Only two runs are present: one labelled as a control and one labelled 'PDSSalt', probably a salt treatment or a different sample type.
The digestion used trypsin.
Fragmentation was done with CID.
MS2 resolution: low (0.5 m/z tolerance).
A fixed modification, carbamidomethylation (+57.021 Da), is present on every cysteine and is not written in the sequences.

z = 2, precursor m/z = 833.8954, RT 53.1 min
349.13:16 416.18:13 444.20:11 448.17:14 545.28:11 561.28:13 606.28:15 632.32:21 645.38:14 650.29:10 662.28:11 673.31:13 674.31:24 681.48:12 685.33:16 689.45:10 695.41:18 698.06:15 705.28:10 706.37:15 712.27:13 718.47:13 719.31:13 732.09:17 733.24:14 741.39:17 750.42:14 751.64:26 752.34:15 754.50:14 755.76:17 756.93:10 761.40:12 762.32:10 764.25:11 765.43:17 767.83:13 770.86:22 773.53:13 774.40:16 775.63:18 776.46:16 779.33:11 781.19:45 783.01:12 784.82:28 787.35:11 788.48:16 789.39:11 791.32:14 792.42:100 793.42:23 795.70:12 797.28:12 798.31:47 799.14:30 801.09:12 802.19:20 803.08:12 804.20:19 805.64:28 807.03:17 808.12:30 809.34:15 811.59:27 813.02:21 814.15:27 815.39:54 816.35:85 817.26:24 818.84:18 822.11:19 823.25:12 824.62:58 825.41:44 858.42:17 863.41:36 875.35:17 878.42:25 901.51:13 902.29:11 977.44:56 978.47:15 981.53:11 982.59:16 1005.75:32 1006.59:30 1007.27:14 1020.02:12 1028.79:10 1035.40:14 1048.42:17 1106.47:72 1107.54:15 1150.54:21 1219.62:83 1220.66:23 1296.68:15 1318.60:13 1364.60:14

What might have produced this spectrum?
YNAVLENACSELGAR
Probability: 0.99

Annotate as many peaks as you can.
349.13,b3
416.18,y4
448.17,b4
545.28,y5
561.28,b5
632.32,y6
673.31,b6-NH3
752.34,y14 2+
774.40,y7-H2O
787.35,b7-NH3
792.42,y7
793.42,y7 isotope
824.62,parent-H2O 2+
858.42,b8-NH3
863.41,y8
875.35,b8
977.44,y9
978.47,y9 isotope
1035.40,b9
1106.47,y10
1107.54,y10 isotope
1219.62,y11
1220.66,y11 isotope
1318.60,y12
1364.60,b12

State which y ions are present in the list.
y4, y5, y6, y7, y8, y9, y10, y11, y12 and y14.